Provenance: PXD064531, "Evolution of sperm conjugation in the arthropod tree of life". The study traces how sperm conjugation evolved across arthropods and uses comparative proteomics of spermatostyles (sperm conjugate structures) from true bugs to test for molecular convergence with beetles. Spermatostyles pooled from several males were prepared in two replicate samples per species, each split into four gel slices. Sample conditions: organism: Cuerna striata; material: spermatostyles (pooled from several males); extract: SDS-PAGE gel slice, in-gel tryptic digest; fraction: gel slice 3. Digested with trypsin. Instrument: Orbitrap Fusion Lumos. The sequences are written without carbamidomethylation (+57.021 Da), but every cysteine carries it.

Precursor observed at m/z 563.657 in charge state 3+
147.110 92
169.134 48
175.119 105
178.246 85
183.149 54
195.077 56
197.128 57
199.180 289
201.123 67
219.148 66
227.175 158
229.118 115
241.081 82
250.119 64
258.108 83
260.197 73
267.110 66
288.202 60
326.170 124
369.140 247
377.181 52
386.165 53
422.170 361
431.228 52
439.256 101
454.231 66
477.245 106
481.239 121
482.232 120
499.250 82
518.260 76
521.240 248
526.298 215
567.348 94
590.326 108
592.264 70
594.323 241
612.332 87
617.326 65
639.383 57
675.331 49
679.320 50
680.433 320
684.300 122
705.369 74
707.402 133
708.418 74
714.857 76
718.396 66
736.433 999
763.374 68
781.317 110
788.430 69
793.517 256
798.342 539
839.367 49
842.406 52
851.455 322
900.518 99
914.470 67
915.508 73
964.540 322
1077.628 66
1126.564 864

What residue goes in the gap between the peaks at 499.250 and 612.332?
Observed difference: 113.082. Matching residue: leucine or isoleucine (L/I). Residue mass: 113.084.

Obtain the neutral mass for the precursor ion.
It is 1687.949 Da, since (m/z − 1.00728) × 3 gives that value.

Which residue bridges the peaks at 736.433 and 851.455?
The observed gap, 115.022, agrees with the residue mass of aspartate (D), 115.027.

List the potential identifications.
1) QEQILIIDPLHELK: 99%

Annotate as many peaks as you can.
{"736.433": "y6", "964.540": "y8", "851.455": "y7", "369.140": "b3-NH3", "594.323": "b5-H2O", "526.298": "y4", "707.402": "b6-H2O", "326.170": "internal IDP", "481.239": "b4-H2O", "590.326": "internal PLHEL", "477.245": "internal PLHE", "439.256": "internal IIDP", "612.332": "b5", "258.108": "b2", "241.081": "b2-NH3", "499.250": "b4", "260.197": "y2", "1077.628": "y9", "639.383": "y5", "386.165": "b3"}
Further peaks fit a co-eluting peptide: LLKPIDIVNYVCDK [z=3] - b2 227.175, y3 422.170, y4 521.240, b6 680.433, y5 684.300, b7 793.517, y6 798.342